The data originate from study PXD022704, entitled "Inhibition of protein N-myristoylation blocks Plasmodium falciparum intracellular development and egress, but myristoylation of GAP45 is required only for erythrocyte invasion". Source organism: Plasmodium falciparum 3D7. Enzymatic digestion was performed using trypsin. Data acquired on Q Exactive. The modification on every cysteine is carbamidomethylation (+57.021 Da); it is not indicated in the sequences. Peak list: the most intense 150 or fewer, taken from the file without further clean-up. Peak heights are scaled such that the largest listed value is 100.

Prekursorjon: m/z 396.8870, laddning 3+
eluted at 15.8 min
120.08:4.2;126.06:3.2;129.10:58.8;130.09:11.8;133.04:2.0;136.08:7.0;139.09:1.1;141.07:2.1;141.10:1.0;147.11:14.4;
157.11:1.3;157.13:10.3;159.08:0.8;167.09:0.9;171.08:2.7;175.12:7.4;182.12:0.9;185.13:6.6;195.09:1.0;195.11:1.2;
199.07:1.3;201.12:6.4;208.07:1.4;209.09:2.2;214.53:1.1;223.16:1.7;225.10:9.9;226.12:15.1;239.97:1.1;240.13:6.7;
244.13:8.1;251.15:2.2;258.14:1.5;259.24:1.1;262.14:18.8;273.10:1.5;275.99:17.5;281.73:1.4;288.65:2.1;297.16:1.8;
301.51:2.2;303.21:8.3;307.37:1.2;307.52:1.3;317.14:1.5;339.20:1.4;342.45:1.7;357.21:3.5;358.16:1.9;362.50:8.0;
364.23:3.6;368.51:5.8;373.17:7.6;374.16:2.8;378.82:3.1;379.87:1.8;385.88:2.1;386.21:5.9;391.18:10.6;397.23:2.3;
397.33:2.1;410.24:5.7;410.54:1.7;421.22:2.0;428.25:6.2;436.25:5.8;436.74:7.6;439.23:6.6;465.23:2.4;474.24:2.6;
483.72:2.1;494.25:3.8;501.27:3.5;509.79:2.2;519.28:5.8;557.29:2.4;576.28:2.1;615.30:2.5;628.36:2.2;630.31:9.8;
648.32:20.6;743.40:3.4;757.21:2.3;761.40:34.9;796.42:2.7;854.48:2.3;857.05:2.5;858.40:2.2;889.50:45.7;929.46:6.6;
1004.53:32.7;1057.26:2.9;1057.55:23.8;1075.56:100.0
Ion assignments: y9+ at 1075.56, y1-H2O+ at 129.10, y7+ at 889.50, y6+ at 761.40, y8+ at 1004.53, y9-H2O+ at 1057.55, y5+ at 648.32, y2+ at 262.14, y1+ at 147.11, y1-NH3+ at 130.09, y3+ at 391.18, a2+ at 157.13, y5-H2O+ at 630.31, y2-H2O+ at 244.13, y3-H2O+ at 373.17, y7-NH3++ at 436.74, internal-EK-H2O at 240.13, b2+ at 185.13, b4+ at 428.25, y4+ at 519.28, y7-H2O++ at 436.25, b4-H2O+ at 410.24, y8-NH3++ at 494.25, internal-DKI at 357.21, y4-H2O+ at 501.27, y6-H2O+ at 743.40, y3-NH3+ at 374.16, internal-EK at 258.14
Best match: LADKIEKEDK
Confidence: 0.99
PTMs: none
Precursor mass error: -0.5 ppm
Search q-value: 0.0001
Precursor neutral mass: 1187.639 Da